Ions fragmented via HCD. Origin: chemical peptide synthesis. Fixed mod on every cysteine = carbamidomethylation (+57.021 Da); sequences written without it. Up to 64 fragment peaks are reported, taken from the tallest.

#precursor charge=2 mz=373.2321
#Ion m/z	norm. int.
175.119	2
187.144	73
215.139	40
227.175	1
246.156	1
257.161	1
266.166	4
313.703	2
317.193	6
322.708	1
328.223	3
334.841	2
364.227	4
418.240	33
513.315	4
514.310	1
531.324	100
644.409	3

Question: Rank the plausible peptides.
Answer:
- TLLTAAR (prob. 99%)

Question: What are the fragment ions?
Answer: 175.119 = y1, 187.144 = a2, 215.139 = b2, 227.175 = internal-LL, 246.156 = y2, 257.161 = y5-H2O²⁺, 266.166 = y5²⁺, 313.703 = y6-H2O²⁺, 317.193 = y3, 322.708 = y6²⁺, 328.223 = b3, 364.227 = parent-H2O²⁺, 418.240 = y4, 513.315 = y5-H2O, 531.324 = y5, 644.409 = y6